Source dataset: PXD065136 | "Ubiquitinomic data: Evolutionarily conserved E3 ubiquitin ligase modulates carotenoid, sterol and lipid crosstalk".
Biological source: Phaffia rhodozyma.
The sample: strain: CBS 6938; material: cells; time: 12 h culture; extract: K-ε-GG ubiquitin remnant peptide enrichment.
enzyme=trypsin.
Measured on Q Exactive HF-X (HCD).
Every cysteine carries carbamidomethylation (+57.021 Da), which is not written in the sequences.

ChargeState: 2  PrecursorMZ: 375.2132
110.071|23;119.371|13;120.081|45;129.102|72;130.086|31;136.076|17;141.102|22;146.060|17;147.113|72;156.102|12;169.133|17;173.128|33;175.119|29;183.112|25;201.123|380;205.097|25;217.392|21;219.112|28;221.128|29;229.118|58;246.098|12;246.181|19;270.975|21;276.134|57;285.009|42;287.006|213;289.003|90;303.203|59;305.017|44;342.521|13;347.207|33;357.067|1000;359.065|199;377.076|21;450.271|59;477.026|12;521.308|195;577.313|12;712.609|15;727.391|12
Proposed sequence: DLAFGVK (99%)
PTMs: none; Calculated mass: 748.4119 Da; Error: -0.1 ppm; Organism: Phaffia rhodozyma
Peak labels:
110.071|23 "none";119.371|13 "none";120.081|45 "F immonium";129.102|72 "y1-H2O";130.086|31 "y1-NH3";136.076|17 "none";141.102|22 "none";146.060|17 "none";147.113|72 "y1";156.102|12 "none";169.133|17 "none";173.128|33 "none";175.119|29 "none";183.112|25 "none";201.123|380 "a2";205.097|25 "none";217.392|21 "none";219.112|28 "none";221.128|29 "none";229.118|58 "b2";246.098|12 "none";246.181|19 "y2";270.975|21 "none";276.134|57 "internal-AFG";285.009|42 "none";287.006|213 "none";289.003|90 "none";303.203|59 "y3";305.017|44 "none";342.521|13 "none";347.207|33 "none";357.067|1000 "none";359.065|199 "none";377.076|21 "none";450.271|59 "y4";477.026|12 "none";521.308|195 "y5";577.313|12 "none";712.609|15 "none";727.391|12 "none"